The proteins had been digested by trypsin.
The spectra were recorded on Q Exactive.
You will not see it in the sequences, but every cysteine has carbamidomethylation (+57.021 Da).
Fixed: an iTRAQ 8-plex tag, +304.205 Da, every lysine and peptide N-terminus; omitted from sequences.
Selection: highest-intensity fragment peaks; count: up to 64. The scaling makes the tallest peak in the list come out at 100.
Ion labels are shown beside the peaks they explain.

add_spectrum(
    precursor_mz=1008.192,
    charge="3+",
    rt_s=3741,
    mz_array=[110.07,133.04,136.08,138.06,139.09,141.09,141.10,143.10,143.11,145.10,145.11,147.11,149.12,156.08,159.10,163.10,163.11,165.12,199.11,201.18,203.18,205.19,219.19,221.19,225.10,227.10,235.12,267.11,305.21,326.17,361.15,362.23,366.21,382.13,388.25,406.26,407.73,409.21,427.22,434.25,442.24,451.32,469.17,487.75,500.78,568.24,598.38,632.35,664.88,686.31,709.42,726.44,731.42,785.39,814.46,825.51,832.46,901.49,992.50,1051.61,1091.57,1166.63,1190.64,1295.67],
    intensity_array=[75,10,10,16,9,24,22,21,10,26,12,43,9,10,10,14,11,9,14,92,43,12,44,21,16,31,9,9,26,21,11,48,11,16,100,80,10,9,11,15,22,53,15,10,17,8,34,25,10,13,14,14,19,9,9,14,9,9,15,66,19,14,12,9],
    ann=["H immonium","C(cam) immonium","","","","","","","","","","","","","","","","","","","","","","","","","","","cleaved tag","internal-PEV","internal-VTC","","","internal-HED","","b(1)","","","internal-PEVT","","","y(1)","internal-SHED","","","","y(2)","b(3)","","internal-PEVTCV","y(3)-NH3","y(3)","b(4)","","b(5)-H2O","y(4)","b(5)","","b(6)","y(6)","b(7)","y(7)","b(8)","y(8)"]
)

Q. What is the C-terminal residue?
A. K, that is, lysine.

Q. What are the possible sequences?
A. TPEVTCVVVDVSHEDPEVQFK
Confidence in the match: 99%
Could also be: -